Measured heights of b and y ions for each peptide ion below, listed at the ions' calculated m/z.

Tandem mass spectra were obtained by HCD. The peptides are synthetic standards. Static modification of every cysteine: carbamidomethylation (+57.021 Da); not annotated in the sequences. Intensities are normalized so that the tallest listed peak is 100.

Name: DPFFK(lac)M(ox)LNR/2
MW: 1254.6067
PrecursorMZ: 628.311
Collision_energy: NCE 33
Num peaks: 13
175.119 100 y1
213.087 75 b2
289.162 29 y2
360.155 60 b3
375.202 8 y5(2+)
402.246 19 y3
448.737 11 y6(2+)
507.224 12 b4
549.281 42 y4
570.797 31 y8(2+)
749.397 72 y5
896.466 78 y6
1043.534 32 y7

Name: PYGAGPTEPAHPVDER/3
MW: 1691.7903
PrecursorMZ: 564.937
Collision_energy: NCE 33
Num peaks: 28
175.119 57 y1
261.123 15 b2
304.162 82 y2
308.158 10 y5(2+)
318.145 24 b3
376.688 12 y6(2+)
389.182 9 b4
419.188 5 y3
446.203 5 b5
460.733 21 y8(2+)
518.257 3 y4
525.254 3 y9(2+)
575.778 2 y10(2+)
615.310 90 y5
624.304 16 y11(2+)
644.304 3 b7
652.815 19 y12(2+)
688.334 6 y13(2+)
716.844 19 y14(2+)
752.369 18 y6
773.346 5 b8
798.376 12 y15(2+)
823.406 9 y7
920.458 100 y8
941.436 4 b10
1049.501 8 y9
1150.549 8 y10
1247.601 4 y11

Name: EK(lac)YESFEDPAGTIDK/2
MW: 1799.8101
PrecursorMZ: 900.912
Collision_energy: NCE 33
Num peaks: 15
147.113 9 y1
262.140 14 y2
330.166 46 b2
375.224 7 y3
476.271 5 y4
493.229 15 b3
533.293 24 y5
604.330 6 y6
701.383 100 y7
816.410 17 y8
945.452 10 y9
1092.521 19 y10
1179.553 32 y11
1308.595 17 y12
1471.659 12 y13

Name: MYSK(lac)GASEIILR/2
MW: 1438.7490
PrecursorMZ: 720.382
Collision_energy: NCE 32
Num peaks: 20
175.119 28 y1
288.203 13 y2
295.111 24 b2
382.143 6 b3
399.179 10 b7(2+)
401.245 1 y7(2+)
401.287 9 y3
514.371 14 y4
520.242 1 b9(2+)
529.814 6 y9(2+)
573.330 3 y10(2+)
582.259 2 b4
639.281 1 b5
643.414 7 y5
730.446 23 y6
801.483 14 y7
858.504 100 y8
1058.620 21 y9
1145.652 41 y10
1308.716 4 y11

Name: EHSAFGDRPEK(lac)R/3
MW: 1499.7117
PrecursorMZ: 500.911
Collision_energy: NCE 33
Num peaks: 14
175.119 10 y1
267.109 19 b2
301.169 2 y4(2+)
354.141 2 b3
375.235 13 y2
379.219 18 y5(2+)
436.733 1 y6(2+)
465.244 11 y7(2+)
504.278 4 y3
538.778 18 y8(2+)
574.296 28 y9(2+)
601.330 9 y4
617.812 100 y10(2+)
686.342 2 y11(2+)

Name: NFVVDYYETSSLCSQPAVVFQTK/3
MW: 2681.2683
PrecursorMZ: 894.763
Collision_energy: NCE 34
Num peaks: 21
147.113 18 y1
248.160 16 y2
262.119 43 b2
361.187 63 b3
376.219 10 y3
445.261 7 y8(2+)
460.255 7 b4
523.287 44 y4
575.282 5 b5
622.356 36 y5
721.424 16 y6
738.346 8 b6
792.461 11 y7
889.514 100 y8
901.409 5 b7
1030.452 6 b8
1104.605 16 y10
1131.499 5 b9
1264.635 20 y11
1464.752 4 y13
1551.784 5 y14

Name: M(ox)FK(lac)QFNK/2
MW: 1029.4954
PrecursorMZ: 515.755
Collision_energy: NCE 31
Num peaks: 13
147.113 95 y1
261.156 74 y2
295.111 10 b2
368.703 11 y5(2+)
408.224 47 y3
442.237 14 y6(2+)
442.702 1 b6(2+)
495.227 49 b3
536.283 54 y4
623.286 21 b4
736.399 100 y5
770.354 4 b5
883.467 20 y6

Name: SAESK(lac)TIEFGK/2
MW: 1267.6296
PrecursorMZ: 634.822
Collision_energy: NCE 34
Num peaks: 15
147.113 39 y1
159.076 90 b2
204.134 57 y2
288.119 28 b3
288.137 3 b5(2+)
351.203 83 y3
375.151 6 b4
447.750 8 y7(2+)
480.245 65 y4
593.329 34 y5
694.377 100 y6
894.493 32 y7
918.441 3 b8
981.525 76 y8
1110.568 36 y9

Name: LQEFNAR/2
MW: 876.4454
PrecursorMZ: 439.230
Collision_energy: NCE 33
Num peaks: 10
175.119 35 y1
242.150 15 b2
246.156 7 y2
254.137 2 y4(2+)
360.199 12 y3
371.193 1 b3
382.688 1 y6(2+)
507.267 43 y4
636.310 100 y5
764.369 29 y6

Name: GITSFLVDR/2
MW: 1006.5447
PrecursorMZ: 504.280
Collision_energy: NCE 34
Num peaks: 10
171.113 35 b2
175.119 50 y1
272.160 8 b3
290.146 11 y2
325.187 2 y5(2+)
389.214 36 y3
502.298 56 y4
649.367 56 y5
736.399 66 y6
837.446 100 y7

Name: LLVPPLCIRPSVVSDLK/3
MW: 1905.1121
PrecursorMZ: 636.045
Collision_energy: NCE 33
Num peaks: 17
147.113 13 y1
227.175 59 b2
260.197 29 y2
326.244 2 b3
375.224 2 y3
462.256 5 y4
561.324 1 y5
637.350 2 y11(2+)
693.892 4 y12(2+)
742.419 39 y13(2+)
790.945 100 y14(2+)
840.479 10 y15(2+)
844.477 2 y8
1113.663 2 y10
1273.693 2 y11
1386.777 2 y12
1483.830 7 y13

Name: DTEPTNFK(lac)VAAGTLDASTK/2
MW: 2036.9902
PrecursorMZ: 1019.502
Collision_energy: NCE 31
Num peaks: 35
147.113 16 y1
217.082 13 b2
248.160 6 y2
335.193 13 y3
346.124 8 b3
406.230 20 y4
432.227 7 y9(2+)
521.257 16 y5
544.225 3 b5
588.283 4 b10(2+)
617.338 1 y12(2+)
634.341 15 y6
652.312 1 b12(2+)
658.268 7 b6
690.872 1 y13(2+)
735.388 14 y7
747.894 1 y14(2+)
792.410 48 y8
798.417 1 y15(2+)
805.336 11 b7
846.944 78 y16(2+)
852.410 1 b16(2+)
863.447 43 y9
911.465 1 y17(2+)
934.484 100 y10
946.450 3 b18(2+)
1005.452 7 b8
1033.552 68 y11
1104.521 5 b9
1175.558 1 b10
1233.668 43 y12
1380.737 22 y13
1494.780 11 y14
1595.828 1 y15
1692.880 12 y16

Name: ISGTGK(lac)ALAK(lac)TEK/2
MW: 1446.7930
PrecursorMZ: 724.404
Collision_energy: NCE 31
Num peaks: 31
147.113 13 y1
201.123 27 b2
258.145 20 b3
276.155 10 y2
344.187 1 b7(2+)
359.193 18 b4
377.203 30 y3
416.214 8 b5
436.248 8 b9(2+)
516.800 10 y8(2+)
545.311 5 y9(2+)
577.319 28 y4
586.830 7 b11(2+)
595.835 8 y10(2+)
616.330 5 b6
624.346 1 y11(2+)
648.356 48 y5
651.351 2 b12(2+)
667.862 6 y12(2+)
687.367 9 b7
761.440 55 y6
800.451 1 b8
832.477 100 y7
871.488 6 b9
1032.594 15 y8
1071.604 1 b10
1089.615 48 y9
1172.652 2 b11
1190.663 9 y10
1247.684 19 y11
1334.716 16 y12

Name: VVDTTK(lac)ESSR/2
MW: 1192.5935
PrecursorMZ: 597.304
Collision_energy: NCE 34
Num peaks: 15
175.119 4 y1
199.144 15 b2
262.151 2 y2
314.171 4 b3
339.674 1 y5(2+)
349.183 7 y3
390.198 2 y6(2+)
415.219 1 b4
440.722 1 y7(2+)
478.226 10 y4
678.342 16 y5
779.389 17 y6
880.437 25 y7
995.464 100 y8
1094.532 10 y9